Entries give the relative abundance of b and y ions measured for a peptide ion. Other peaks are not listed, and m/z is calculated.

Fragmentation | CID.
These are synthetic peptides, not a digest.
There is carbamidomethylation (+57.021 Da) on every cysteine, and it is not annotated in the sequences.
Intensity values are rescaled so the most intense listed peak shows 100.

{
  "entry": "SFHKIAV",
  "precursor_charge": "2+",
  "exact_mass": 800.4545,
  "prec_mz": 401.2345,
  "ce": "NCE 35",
  "peaks": [[118.09, 2, "y1"], [189.12, 7, "y2"], [215.65, 1, "y4 2+"], [235.11, 15, "b2"], [250.63, 1, "b4 2+"], [284.18, 100, "y5 2+"], [302.21, 1, "y3"], [307.18, 1, "b5 2+"], [342.70, 38, "b6 2+"], [357.72, 15, "y6 2+"], [372.17, 10, "b3"], [430.30, 17, "y4"], [500.26, 4, "b4"], [567.36, 68, "y5"], [613.35, 14, "b5"], [684.38, 11, "b6"], [714.43, 1, "y6"]]
}

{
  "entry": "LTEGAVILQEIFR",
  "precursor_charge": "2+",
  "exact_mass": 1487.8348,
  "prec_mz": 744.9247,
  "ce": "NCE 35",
  "peaks": [[215.14, 1, "b2"], [322.19, 24, "y2"], [344.18, 1, "b3"], [401.20, 1, "b4"], [435.27, 13, "y3"], [459.77, 1, "y7 2+"], [472.24, 9, "b5"], [509.31, 1, "y8 2+"], [544.83, 1, "y9 2+"], [564.31, 35, "y4"], [571.31, 24, "b6"], [573.34, 1, "y10 2+"], [637.86, 20, "y11 2+"], [684.39, 28, "b7"], [688.38, 3, "y12 2+"], [692.37, 63, "y5"], [797.48, 16, "b8"], [805.46, 83, "y6"], [918.54, 100, "y7"], [925.54, 13, "b9"], [1017.61, 47, "y8"], [1054.58, 11, "b10"], [1088.65, 7, "y9"], [1145.67, 15, "y10"], [1167.66, 20, "b11"], [1274.71, 6, "y11"], [1314.73, 8, "b12"], [1375.76, 1, "y12"]]
}

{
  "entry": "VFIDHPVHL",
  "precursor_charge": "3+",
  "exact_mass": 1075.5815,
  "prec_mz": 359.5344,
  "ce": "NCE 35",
  "peaks": [[132.10, 2, "y1"], [233.14, 4, "y4 2+"], [247.14, 19, "b2"], [269.16, 1, "y2"], [301.67, 7, "y5 2+"], [306.66, 2, "b5 2+"], [359.19, 1, "y6 2+"], [360.23, 1, "b3"], [368.23, 1, "y3"], [415.73, 100, "y7 2+"], [465.28, 6, "y4"], [473.25, 5, "b8 2+"], [475.26, 1, "b4"], [489.26, 57, "y8 2+"], [602.34, 1, "y5"], [612.31, 1, "b5"], [709.37, 1, "b6"], [717.37, 1, "y6"], [808.44, 1, "b7"], [830.45, 1, "y7"]]
}

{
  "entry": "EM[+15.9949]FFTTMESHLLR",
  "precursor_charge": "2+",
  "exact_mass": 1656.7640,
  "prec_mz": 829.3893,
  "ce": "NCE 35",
  "peaks": [[277.09, 9, "b2"], [288.20, 13, "y2"], [401.29, 21, "y3"], [424.15, 7, "b3"], [443.23, 5, "y7 2+"], [538.35, 35, "y4"], [544.28, 8, "y9 2+"], [571.22, 11, "b4"], [625.38, 46, "y5"], [629.25, 14, "b10 2+"], [672.27, 16, "b5"], [691.35, 44, "y11 2+"], [742.33, 22, "b12 2+"], [754.42, 100, "y6"], [764.87, 36, "y12 2+"], [773.32, 50, "b6"], [885.46, 27, "y7"], [986.51, 42, "y8"], [1033.40, 6, "b8"], [1087.56, 60, "y9"], [1120.43, 8, "b9"], [1234.62, 18, "y10"], [1257.49, 9, "b10"], [1370.58, 6, "b11"], [1381.69, 14, "y11"], [1483.66, 16, "b12"], [1528.73, 26, "y12"]]
}

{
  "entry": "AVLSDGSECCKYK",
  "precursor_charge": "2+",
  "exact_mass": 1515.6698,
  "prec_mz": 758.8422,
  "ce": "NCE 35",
  "peaks": [[284.20, 3, "b3"], [310.18, 6, "y2"], [371.23, 2, "b4"], [438.27, 3, "y3"], [444.19, 1, "y6 2+"], [486.26, 5, "b5"], [487.71, 1, "y7 2+"], [516.22, 15, "y8 2+"], [543.28, 1, "b6"], [573.73, 7, "y9 2+"], [598.30, 5, "y4"], [604.26, 1, "b11 2+"], [617.25, 39, "y10 2+"], [630.31, 3, "b7"], [673.79, 100, "y11 2+"], [685.79, 1, "b12 2+"], [723.32, 7, "y12 2+"], [758.33, 1, "y5"], [759.35, 1, "b8"], [887.38, 8, "y6"], [919.38, 1, "b9"], [974.41, 9, "y7"], [1031.43, 55, "y8"], [1079.41, 2, "b10"], [1146.46, 19, "y9"], [1207.51, 5, "b11"], [1233.49, 30, "y10"], [1346.57, 12, "y11"], [1370.57, 8, "b12"]]
}

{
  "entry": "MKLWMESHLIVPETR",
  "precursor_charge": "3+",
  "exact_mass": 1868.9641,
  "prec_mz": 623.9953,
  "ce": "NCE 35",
  "peaks": [[187.12, 1, "b3 2+"], [203.11, 1, "y3 2+"], [251.63, 3, "y4 2+"], [260.14, 11, "b2"], [276.17, 7, "y2"], [280.16, 1, "b4 2+"], [301.17, 2, "y5 2+"], [345.68, 1, "b5 2+"], [357.71, 2, "y6 2+"], [373.23, 9, "b3"], [405.21, 1, "y3"], [410.20, 1, "b6 2+"], [414.25, 2, "y7 2+"], [453.71, 1, "b7 2+"], [482.78, 2, "y8 2+"], [502.26, 47, "y4"], [522.24, 14, "b8 2+"], [526.30, 15, "y9 2+"], [559.31, 8, "b4"], [578.79, 33, "b9 2+"], [601.33, 40, "y5"], [635.33, 19, "b10 2+"], [656.34, 14, "y11 2+"], [684.86, 37, "b11 2+"], [690.35, 3, "b5"], [714.41, 35, "y6"], [733.39, 2, "b12 2+"], [749.38, 45, "y12 2+"], [805.92, 100, "y13 2+"], [819.39, 10, "b6"], [827.50, 11, "y7"], [848.43, 1, "b14 2+"], [869.97, 10, "y14 2+"], [906.42, 3, "b7"], [964.56, 1, "y8"], [1043.48, 4, "b8"], [1051.59, 1, "y9"], [1156.56, 1, "b9"], [1180.63, 1, "y10"], [1269.65, 1, "b10"], [1311.67, 1, "y11"], [1368.72, 2, "b11"]]
}

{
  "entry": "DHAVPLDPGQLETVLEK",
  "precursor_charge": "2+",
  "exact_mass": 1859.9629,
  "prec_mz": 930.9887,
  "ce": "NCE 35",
  "peaks": [[276.16, 1, "y2"], [324.13, 26, "b3"], [389.24, 2, "y3"], [423.20, 39, "b4"], [423.21, 39, "b8 2+"], [451.72, 1, "b9 2+"], [480.27, 1, "y8 2+"], [488.31, 1, "y4"], [520.25, 2, "b5"], [557.31, 2, "y10 2+"], [572.29, 4, "b11 2+"], [589.36, 4, "y5"], [633.34, 4, "b6"], [671.37, 21, "y12 2+"], [687.34, 5, "b13 2+"], [718.40, 23, "y6"], [748.36, 36, "b7"], [769.43, 4, "y14 2+"], [793.41, 2, "b15 2+"], [831.48, 5, "y7"], [845.42, 8, "b8"], [857.94, 7, "b16 2+"], [873.48, 17, "y16 2+"], [902.44, 24, "b9"], [959.54, 2, "y8"], [1016.56, 5, "y9"], [1030.50, 4, "b10"], [1113.61, 72, "y10"], [1143.58, 2, "b11"], [1228.64, 7, "y11"], [1272.62, 2, "b12"], [1341.73, 2, "y12"], [1373.67, 2, "b13"], [1438.78, 100, "y13"], [1472.74, 3, "b14"], [1537.85, 7, "y14"], [1585.82, 2, "b15"], [1608.88, 3, "y15"], [1714.86, 2, "b16"], [1745.94, 1, "y16"]]
}